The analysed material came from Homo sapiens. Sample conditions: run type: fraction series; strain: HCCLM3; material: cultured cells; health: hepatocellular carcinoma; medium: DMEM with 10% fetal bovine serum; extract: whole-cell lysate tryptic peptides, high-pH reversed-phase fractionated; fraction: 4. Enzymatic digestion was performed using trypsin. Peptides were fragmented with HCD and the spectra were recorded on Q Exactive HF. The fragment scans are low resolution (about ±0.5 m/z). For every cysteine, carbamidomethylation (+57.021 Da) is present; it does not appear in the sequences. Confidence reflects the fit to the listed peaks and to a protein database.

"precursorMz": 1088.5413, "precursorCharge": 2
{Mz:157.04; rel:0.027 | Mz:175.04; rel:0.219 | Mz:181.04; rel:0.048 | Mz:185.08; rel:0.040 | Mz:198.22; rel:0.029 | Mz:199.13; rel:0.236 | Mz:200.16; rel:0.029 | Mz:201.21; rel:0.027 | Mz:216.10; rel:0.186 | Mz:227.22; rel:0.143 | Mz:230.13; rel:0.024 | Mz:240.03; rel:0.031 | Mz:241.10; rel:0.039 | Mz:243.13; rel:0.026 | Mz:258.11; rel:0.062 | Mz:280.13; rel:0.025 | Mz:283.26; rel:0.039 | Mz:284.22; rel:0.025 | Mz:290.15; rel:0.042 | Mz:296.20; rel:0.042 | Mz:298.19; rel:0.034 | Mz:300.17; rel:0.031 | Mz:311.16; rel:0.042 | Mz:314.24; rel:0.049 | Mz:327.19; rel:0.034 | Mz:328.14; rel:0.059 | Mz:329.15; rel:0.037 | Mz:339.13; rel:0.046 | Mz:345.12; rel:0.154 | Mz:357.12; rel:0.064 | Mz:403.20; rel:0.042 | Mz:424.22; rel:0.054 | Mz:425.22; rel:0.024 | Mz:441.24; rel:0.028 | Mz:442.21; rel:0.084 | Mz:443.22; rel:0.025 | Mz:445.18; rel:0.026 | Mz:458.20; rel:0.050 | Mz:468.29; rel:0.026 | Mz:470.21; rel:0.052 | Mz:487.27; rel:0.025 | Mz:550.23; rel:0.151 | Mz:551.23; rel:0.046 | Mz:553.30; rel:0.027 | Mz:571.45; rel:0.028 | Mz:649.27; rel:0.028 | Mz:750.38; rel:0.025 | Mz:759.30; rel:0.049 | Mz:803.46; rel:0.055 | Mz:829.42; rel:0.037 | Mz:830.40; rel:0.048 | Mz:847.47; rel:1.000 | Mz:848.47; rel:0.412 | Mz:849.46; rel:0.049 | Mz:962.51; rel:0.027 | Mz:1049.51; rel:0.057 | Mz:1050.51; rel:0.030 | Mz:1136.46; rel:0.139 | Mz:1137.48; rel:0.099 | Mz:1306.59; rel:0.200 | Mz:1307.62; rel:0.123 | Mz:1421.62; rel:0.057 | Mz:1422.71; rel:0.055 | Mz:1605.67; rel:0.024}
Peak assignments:
y1 175.04
y2 290.15
y3 403.20
y4 550.23
y5 649.27
y6 750.38
y7 847.47
y8 962.51
y9 1049.51
y10 1136.46
y12 1306.59
y13 1421.62
y15 1605.67
y15²⁺ 803.46
b2 227.22
b3 314.24
b4 442.21
y1-H2O 157.04
y7-H2O 829.42
y7-NH3 830.40
b3-H2O 296.20
b4-H2O 424.22
b5-H2O 553.30
a2 199.13
b4 isotope 443.22
y4 isotope 551.23
y7 isotope 848.47
y9 isotope 1050.51
y10 isotope 1137.48
y12 isotope 1307.62
y13 isotope 1422.71
Peptide candidates:
1. LLSQEPSN[Deamidated]GISSDPTVFLDR (90%)
Modified residues: deamidation on N8; Theoretical neutral mass: 2175.0695 Da; Explained intensity: 71%; Taxon: Homo sapiens; Precursor neutral mass: 2175.068 Da; Order not fixed by the main ion series: P6-S7, G9-I10